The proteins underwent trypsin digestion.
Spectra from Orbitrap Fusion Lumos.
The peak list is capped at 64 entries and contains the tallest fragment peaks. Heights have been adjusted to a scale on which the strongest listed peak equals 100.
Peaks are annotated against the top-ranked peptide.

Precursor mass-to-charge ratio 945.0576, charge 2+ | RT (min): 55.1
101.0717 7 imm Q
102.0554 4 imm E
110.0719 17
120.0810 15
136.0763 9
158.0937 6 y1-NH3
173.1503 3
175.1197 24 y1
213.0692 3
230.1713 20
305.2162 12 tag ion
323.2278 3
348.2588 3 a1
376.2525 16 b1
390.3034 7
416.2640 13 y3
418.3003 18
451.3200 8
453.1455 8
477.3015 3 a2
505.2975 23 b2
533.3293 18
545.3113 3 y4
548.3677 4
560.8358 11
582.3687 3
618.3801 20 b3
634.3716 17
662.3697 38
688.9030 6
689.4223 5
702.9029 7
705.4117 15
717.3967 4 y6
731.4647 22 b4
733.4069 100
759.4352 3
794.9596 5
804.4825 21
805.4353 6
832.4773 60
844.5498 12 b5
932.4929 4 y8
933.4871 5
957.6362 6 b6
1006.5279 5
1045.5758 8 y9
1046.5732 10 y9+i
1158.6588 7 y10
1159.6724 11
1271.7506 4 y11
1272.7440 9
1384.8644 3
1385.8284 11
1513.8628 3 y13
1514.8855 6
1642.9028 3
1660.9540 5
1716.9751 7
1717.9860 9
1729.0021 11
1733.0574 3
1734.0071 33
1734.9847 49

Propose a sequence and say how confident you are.
1. (+304.21)-AELLLLQSTAEQLR (prob. 99%)

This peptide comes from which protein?
Neuronal pentraxin receptor (Nptxr, Q99J85), residues 116 to 129.